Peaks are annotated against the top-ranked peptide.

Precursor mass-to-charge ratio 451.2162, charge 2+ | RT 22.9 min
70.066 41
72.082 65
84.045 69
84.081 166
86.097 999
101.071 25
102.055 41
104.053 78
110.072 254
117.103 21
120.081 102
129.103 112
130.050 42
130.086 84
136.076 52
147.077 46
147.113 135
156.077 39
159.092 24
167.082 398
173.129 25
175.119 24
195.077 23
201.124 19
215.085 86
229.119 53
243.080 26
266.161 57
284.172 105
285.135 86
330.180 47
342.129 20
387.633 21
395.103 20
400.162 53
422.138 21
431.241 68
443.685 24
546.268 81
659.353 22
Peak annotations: y1 +K (147.113) | y2 +H (284.172) | y3 +F (431.241) | y4 +D (546.268) | y5 +L (659.353) | y5 2+ (330.180) | b2 +[Gln->pyro-Glu]-QM (243.080) | y1-H2O (129.103) | y1-NH3 (130.086) | y2-H2O (266.161) | a1 (84.045) | a2 (215.085) | int LD-CO (201.124) | int LD (229.119) | int FH (285.135) | int DFH (400.162) | immonium K-NH3 (84.081) | immonium L/I (86.097) | immonium Q (101.071) | immonium M (104.053) | immonium H (110.072) | immonium F (120.081)
Assignment: [Gln->pyro-Glu]-QMLDFHK (prob. 99%)
Mods: cyclisation to pyroglutamate on the N-terminus; Formula: C41H60N10O11S; Precursor error: +1.6 ppm; Explained intensity: 74%; From protein: Glucose-1-phosphate adenylyltransferase (glgC, A0AAW4B7B9); Protein positions: 133-139; Residues the ladder does not order: Q1-M2

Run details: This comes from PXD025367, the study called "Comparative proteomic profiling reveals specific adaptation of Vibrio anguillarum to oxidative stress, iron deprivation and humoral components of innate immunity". The sample under study is from Vibrio anguillarum. Proteins were cut into peptides with trypsin. Spectra were acquired by HCD fragmentation; the instrument was Q Exactive.